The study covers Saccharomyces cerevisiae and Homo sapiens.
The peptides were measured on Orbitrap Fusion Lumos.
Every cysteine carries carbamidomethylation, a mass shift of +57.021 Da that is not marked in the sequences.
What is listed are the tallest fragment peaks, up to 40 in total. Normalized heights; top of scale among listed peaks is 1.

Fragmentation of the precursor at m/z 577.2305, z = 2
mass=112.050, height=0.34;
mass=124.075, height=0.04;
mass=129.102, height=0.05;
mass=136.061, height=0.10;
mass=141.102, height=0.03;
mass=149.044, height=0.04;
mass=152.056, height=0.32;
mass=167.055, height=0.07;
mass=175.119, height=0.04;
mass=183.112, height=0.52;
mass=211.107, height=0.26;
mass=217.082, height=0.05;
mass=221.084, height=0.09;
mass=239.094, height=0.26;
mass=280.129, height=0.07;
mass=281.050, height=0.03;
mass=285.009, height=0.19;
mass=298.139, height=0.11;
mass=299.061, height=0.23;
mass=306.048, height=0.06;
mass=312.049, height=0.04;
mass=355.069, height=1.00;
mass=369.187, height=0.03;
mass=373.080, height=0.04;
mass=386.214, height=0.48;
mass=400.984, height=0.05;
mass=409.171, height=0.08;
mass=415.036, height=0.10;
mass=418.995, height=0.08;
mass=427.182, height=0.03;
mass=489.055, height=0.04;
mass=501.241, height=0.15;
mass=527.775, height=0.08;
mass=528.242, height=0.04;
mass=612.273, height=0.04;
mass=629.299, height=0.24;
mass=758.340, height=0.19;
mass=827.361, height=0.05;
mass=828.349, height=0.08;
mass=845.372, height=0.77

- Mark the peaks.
  175.119: y1; 211.107: b2-H3PO4; 298.139: b3-H3PO4; 369.187: y3-NH3; 386.214: y3; 427.182: b4-H3PO4; 501.241: y4; 528.242: prec-H3PO4(2+); 612.273: y5-NH3; 629.299: y5; 758.340: y6; 827.361: y7-H2O; 828.349: y7-NH3; 845.372: y7

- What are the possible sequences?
  [+42.0106]-S[+79.9663]VSEQDPNR (98%)

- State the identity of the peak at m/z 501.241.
  The peak at m/z 501.241 belongs to y4, i.e. the last 4 residues (DPNR), charge 1+.

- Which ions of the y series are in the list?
  y1, y3, y4, y5, y6 and y7.

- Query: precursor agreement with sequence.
  From the calculated m/z, 577.2297, an error of +1.4 ppm follows.